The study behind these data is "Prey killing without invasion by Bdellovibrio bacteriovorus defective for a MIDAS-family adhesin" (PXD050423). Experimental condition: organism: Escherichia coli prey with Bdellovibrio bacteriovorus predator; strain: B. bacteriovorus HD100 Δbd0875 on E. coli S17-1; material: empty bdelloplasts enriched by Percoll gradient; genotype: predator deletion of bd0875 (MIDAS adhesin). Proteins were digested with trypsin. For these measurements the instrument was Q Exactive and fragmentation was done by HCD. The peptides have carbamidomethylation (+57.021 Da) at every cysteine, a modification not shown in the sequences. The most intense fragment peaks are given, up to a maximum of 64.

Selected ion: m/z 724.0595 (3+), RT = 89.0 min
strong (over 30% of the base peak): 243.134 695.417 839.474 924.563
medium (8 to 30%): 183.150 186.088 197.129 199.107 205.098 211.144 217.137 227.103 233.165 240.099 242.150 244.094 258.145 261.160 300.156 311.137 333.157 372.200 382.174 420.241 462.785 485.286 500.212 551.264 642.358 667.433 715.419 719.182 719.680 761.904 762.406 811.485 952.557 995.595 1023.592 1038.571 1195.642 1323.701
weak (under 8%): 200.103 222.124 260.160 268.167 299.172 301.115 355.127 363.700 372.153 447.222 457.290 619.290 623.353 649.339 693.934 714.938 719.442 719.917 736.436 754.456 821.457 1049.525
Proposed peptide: GGTRIPISGIAGDQQAALFGQL - 90%
PTMs: none
Calculated mass: 2169.1542 Da
Share of listed intensity explained: 68%
Cleavages seen: 10 of 21
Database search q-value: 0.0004
Residues the ladder does not order: G1-R4, P6-I7, S8-G9, G12-D13, Q15-A16, A17-G20, Q21-L22
Peak labels:
int. IP-CO 183.150
int. GQ 186.088
int. QA 200.103
int. FG 205.098
int. IP 211.144
int. LF-CO 233.165
y2-H2O 242.150
y2-NH3 243.134
int. DQ 244.094
int. ISG 258.145
y2 260.160
int. LF 261.160
y3-H2O 299.172
y3-NH3 300.156
int. GDQ 301.115
int. FGQ 333.157
int. DQQ 372.153
b4 372.200
b9²⁺ 420.241
y4-NH3 447.222
a5 457.290
b5 485.286
b7 695.417
b16²⁺ 761.904
b16²⁺ 13C 762.406
b9-H2O 821.457
b9 839.474
a10 924.563
b10 952.557
a11 995.595
b11 1023.592
b13 1195.642
b14 1323.701